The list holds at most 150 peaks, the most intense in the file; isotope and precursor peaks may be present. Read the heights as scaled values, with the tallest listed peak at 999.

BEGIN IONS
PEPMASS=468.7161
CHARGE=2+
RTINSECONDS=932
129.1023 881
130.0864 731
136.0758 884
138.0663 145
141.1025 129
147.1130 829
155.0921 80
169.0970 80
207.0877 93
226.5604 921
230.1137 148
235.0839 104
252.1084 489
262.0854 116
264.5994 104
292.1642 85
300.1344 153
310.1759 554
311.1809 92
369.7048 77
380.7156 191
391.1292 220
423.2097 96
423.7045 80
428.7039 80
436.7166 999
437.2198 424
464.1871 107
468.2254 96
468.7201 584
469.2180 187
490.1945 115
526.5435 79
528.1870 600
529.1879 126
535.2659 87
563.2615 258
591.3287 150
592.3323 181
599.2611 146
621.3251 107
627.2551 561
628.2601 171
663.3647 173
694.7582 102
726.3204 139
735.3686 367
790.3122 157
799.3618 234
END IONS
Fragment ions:
y1 147.1130
y2 310.1759
y6 799.3618
b2 252.1084
b4 528.1870
b4++ 264.5994
b5 627.2551
b6 790.3122
y1-H2O 129.1023
y1-NH3 130.0864
y2-H2O 292.1642
y5-CH4SO 621.3251
y6-CH4SO 735.3686
b2-NH3 235.0839
b4-CH4SO 464.1871
b6-CH4SO 726.3204
a5 599.2611
precursor-CH4SO++ 436.7166
int(NM[+15.9949]) 262.0854
int(NM[+15.9949]E) 391.1292
int(NM[+15.9949]EV) 490.1945
imm Y 136.0758
y2 M+1 311.1809
precursor-CH4SO++ M+1 437.2198
b4 M+1 529.1879
b5 M+1 628.2601
Candidates, best first:
- HNM[+15.9949]EVYK (prob. 0.99)
Modified residues: oxidation on M3 | Molecular formula: C40H61N11O13S | Theoretical neutral mass: 935.4171 Da | Intensity explained: 69% | Backbone bonds with an ion: 5 of 6 | Protein match: Aminomethyltransferase (gcvT, A0A1M7SI14) | Location: 361-367 | Taxon: Fervidobacterium gondwanense

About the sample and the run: Source organism: Fervidobacterium gondwanense DSM 13020. Conditions of this sample: strain: DSM 13020; genome: CP126501. The protease here was trypsin. The experiment used Orbitrap Exploris 480 as its mass spectrometer.